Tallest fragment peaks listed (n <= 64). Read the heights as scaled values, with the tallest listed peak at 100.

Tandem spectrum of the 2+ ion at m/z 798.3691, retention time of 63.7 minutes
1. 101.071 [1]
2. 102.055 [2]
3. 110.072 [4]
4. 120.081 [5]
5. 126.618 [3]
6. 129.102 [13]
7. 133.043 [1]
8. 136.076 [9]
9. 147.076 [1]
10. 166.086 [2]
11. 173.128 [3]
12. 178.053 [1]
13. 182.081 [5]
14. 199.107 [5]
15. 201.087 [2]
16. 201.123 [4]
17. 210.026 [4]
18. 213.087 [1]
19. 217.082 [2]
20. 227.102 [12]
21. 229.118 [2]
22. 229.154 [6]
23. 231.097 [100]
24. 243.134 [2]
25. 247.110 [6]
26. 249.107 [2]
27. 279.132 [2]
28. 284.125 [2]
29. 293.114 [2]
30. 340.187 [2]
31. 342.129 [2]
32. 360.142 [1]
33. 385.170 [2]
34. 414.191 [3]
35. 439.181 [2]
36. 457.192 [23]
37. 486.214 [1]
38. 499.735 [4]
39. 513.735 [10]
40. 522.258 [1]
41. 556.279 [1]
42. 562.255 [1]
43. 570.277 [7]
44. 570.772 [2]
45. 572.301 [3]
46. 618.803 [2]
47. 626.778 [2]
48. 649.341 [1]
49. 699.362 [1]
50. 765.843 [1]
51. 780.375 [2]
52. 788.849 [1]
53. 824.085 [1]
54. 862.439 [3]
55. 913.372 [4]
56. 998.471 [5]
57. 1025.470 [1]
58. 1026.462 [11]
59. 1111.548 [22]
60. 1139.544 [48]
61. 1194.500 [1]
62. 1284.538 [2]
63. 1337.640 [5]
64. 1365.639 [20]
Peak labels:
102.055	imm E
133.043	a1
199.107	internal PE-28
213.087	y2-18
227.102	internal PE
231.097	y2
340.187	internal LPE
342.129	y3-18
360.142	y3
414.191	b3
439.181	y4-18
457.192	y4
513.735	b10(2+)
570.277	y5
618.803	b12(2+)
913.372	b9
998.471	a10
1026.462	b10
1111.548	a11
1139.544	b11
1337.640	a13
1365.639	b13
Assignment: C[+57.0215]PRPGC[+57.0215]GAGLLPEPD, 90%
Modified residues: carbamidomethylation on C1 and carbamidomethylation on C6
Formula: C66H106N20O22S2
Matched intensity: 71%
Backbone bonds with an ion: 6 of 14
From protein: E3 ubiquitin-protein ligase parkin (PRKN, O60260)
Species: Homo sapiens
Neutral mass: 1594.724 Da

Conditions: Biological source: Homo sapiens. Recorded for this sample: material: prefrontal cortex, sarkosyl-insoluble filament extract; clinical group: FTLD-TDP type C; extract: sarkosyl-insoluble, chymotrypsin digest; fraction: 2. The protein sample was treated with chymotrypsin for digestion. The measurements used Q Exactive Plus as the mass spectrometer and HCD for fragmentation.